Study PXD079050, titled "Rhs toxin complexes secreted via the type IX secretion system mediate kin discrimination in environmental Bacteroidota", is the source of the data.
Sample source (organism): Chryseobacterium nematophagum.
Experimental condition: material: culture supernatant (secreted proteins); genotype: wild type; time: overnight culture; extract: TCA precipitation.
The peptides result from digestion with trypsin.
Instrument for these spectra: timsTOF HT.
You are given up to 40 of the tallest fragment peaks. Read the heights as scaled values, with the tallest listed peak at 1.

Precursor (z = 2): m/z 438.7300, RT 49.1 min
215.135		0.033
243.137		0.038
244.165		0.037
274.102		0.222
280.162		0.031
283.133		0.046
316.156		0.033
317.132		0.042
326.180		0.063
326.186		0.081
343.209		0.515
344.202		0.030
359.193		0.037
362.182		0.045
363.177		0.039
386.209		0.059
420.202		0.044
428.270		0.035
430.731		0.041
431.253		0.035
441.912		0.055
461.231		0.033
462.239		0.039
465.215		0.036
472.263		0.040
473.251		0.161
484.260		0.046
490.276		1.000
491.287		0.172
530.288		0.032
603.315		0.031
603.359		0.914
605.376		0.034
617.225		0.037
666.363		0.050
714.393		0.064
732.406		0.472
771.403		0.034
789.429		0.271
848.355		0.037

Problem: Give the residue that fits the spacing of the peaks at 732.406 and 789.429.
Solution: The residue mass of glycine (G) is 57.021, which matches the gap of 57.023.

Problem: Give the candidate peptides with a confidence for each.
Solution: SGEIFPAR
Est. probability: 0.99

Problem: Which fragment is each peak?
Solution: 490.276 y4 | 603.359 y5 | 343.209 y3 | 732.406 y6 | 789.429 y7 | 274.102 b3 | 473.251 y4-NH3 | 714.393 y6-H2O | 326.180 y3-NH3 | 386.209 y7-H2O 2+ | 472.263 y4-H2O | 771.403 y7-H2O